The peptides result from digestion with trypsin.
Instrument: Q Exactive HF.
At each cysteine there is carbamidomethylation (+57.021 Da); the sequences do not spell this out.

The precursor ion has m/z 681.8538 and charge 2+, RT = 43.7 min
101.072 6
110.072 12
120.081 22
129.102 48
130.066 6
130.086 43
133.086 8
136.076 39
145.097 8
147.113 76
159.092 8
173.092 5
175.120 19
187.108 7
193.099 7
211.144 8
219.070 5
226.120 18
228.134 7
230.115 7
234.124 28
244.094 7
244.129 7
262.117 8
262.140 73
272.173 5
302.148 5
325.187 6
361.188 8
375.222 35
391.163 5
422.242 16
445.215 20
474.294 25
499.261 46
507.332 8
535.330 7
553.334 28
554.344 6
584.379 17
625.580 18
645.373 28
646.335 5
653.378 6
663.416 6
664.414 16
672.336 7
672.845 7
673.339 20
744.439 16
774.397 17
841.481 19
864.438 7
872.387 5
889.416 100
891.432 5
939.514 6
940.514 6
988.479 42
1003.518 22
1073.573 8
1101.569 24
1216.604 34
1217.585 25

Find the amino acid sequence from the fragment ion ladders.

Precursor: m/z 681.8538; charge: 2+; neutral mass: 1361.693 Da.

For the y series, read from the C-terminus and start from water plus a proton (19.018):
y1 147.113: +128.095 = K
y2 262.140: +115.027 = D
y3 375.222: +113.082 = L/I
y4 474.294: +99.072 = V
y ion 864.438: +390.144 = unidentified residues
Remaining mass between the last y ion and MH+: 498.26 = unidentified residues

b series (read from the N-terminus; start 1.007, a proton):
b ion 499.261: +498.254 = unidentified residues
b ion 646.335: +147.074 = F
b ion 774.397: +128.062 = Q
b ion 889.416: +115.019 = D
b ion 988.479: +99.063 = V
b ion 1101.569: +113.090 = L/I
b ion 1216.604: +115.035 = D
(MH+ - H2O) less the final b ion: 128.09 = K

Sequence with mass gaps: {498.254}FQDVLDK. Read L as L or I.

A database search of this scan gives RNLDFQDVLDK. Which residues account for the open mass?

The gap of 498.254 is RNLD, calculated 498.255.
Peptide mass: 1361.694 Da (calculated).

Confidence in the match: 0.99
Fragment matches:
| m/z | ion |
|---|---|
| 889.416 | b_7 |
| 147.113 | y_1 |
| 262.140 | y_2 |
| 129.102 | y_1-H2O |
| 499.261 | b_4 |
| 130.086 | y_1-NH3 |
| 988.479 | b_8 |
| 375.222 | y_3 |
| 1216.604 | b_10 |
| 474.294 | y_4 |
| 1101.569 | b_9 |
| 120.081 | F immonium |
| 445.215 | b_7 2+ |
| 673.339 | precursor-NH3 2+ |
| 774.397 | b_6 |
| 1073.573 | a_9 |
| 244.129 | y_2-H2O |
| 228.134 | int(NL) |
| 672.845 | precursor-H2O 2+ |
| 864.438 | y_7 |
| 244.094 | int(QD) |
| 101.072 | Q immonium |
| 646.335 | b_5 |
| 872.387 | b_7-NH3 |
| 391.163 | int(DFQ) |